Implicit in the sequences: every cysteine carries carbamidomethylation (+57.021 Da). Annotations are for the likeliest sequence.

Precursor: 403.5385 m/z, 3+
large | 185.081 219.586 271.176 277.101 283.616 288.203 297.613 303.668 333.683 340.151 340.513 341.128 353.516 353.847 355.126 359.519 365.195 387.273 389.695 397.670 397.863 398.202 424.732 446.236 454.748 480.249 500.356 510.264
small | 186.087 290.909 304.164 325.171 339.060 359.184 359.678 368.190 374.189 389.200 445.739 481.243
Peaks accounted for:
  288.20 y2 +LR
  387.27 y3 +V
  500.36 y4 +L
  398.20 y6++ +E[Cation:Ca]Q
  454.75 y7++ +I
  365.20 y9+++ +GQ
  271.18 y2-NH3
  389.20 y6-H2O++
  389.70 y6-NH3++
  445.74 y7-H2O++
  446.24 y7-NH3++
  510.26 y8-NH3++
  397.86 precursor-NH3+++
Hits:
  DGQIEQLVLR and a calcium ion in place of two protons (+37.947 Da), position not fixed by the fragments - 90%
Source protein: Inactive rhomboid protein 2 (RHBDF2, Q6PJF5); Organism: Homo sapiens

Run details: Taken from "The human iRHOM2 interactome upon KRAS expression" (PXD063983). Species: Homo sapiens. Experimental condition: material: cells (anti-HA immunoprecipitate); genotype: HA-iRhom2 wild type; treatment: KRAS G12V expression; medium: DMEM high glucose with 10% FBS; extract: anti-HA pull-down, on-bead tryptic digest. Enzymatic digestion was performed using trypsin. The measurements used Q Exactive as the mass spectrometer and HCD for fragmentation.